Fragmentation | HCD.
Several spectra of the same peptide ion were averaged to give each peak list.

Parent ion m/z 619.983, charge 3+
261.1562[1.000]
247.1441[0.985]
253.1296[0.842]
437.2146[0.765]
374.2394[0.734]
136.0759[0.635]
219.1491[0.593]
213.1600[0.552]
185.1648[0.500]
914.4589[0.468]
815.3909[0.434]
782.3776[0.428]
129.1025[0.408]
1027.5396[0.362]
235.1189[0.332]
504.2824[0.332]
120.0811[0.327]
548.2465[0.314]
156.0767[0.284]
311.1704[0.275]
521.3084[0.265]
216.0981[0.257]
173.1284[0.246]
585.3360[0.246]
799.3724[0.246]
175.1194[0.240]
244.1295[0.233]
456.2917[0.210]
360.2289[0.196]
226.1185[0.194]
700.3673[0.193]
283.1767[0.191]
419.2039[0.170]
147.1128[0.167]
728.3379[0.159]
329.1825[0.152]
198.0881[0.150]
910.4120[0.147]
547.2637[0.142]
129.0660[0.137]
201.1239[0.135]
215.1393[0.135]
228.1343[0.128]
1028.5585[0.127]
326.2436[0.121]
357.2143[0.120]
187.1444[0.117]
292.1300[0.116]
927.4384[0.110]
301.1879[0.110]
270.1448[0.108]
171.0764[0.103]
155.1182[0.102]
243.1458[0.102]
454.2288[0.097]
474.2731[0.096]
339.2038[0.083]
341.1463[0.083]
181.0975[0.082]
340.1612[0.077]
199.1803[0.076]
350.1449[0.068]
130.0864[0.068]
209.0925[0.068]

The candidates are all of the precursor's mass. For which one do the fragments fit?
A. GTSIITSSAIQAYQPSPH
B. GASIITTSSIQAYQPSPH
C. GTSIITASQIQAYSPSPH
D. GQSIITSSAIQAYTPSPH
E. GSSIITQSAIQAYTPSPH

GASIITTSSIQAYQPSPH, choice B. Ion types: b and y; matched: 7 for A, 10 for B, 4 for C, 4 for D and 4 for E.

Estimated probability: 99%
Fragment annotation: 156.0767 (y1), 253.1296 (y2), 340.1612 (y3), 437.2146 (y4), 728.3379 (y6), 799.3724 (y7), 927.4384 (y8), 129.0660 (b2), 216.0981 (b3), 329.1825 (b4), 235.1189 (y2-H2O), 419.2039 (y4-H2O), 547.2637 (y5-H2O), 548.2465 (y5-NH3), 910.4120 (y8-NH3), 198.0881 (b3-H2O), 311.1704 (b4-H2O), 301.1879 (a4), 136.0759 (immonium Y)